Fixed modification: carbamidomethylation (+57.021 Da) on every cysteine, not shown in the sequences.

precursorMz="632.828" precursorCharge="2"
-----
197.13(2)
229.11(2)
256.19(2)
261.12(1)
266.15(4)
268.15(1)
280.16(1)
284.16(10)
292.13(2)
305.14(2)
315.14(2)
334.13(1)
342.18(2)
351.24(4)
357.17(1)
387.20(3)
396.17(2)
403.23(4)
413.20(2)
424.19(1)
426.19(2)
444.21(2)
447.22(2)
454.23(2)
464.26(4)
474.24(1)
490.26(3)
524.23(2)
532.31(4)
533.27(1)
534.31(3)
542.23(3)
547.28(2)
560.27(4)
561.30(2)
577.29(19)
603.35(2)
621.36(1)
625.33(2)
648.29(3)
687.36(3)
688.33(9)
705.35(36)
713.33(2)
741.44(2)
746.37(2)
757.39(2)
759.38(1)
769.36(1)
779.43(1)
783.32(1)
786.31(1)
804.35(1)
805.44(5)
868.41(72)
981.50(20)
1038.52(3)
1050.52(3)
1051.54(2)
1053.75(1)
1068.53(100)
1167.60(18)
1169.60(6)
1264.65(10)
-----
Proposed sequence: PVSIYQSSIDR, 0.99
Share of listed intensity explained: 77%
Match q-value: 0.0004
From protein: Sorbin and SH3 domain-containing protein 2 (Sorbs2, Q3UTJ2)
Protein positions: 308-318
Organism: Mus musculus
Precursor neutral mass: 1263.641 Da
Assignments: 197.13 (b_2) | 266.15 (b_3-H2O) | 284.16 (b_3) | 403.23 (y_3) | 426.19 (y_7-NH3²⁺) | 490.26 (y_4) | 560.27 (y_5-NH3) | 577.29 (y_5) | 688.33 (y_6-NH3) | 705.35 (y_6) | 757.39 (b_7-H2O) | 868.41 (y_7) | 981.50 (y_8) | 1050.52 (y_9-H2O) | 1068.53 (y_9) | 1167.60 (y_10) | 1264.65 (prec)

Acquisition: The sample was sourced from Mus musculus. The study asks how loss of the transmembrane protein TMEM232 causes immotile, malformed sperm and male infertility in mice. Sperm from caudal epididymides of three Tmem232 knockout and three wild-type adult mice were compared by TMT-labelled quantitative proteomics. Experimental condition: material: sperm from caudal epididymis; time: 8 weeks old; multiplexed genotypes: Tmem232 knockout and wild type. Enzyme used for proteolysis: trypsin. Instrument used: timsTOF Pro. Charge deconvolution was applied to those fragments whose charge was readable.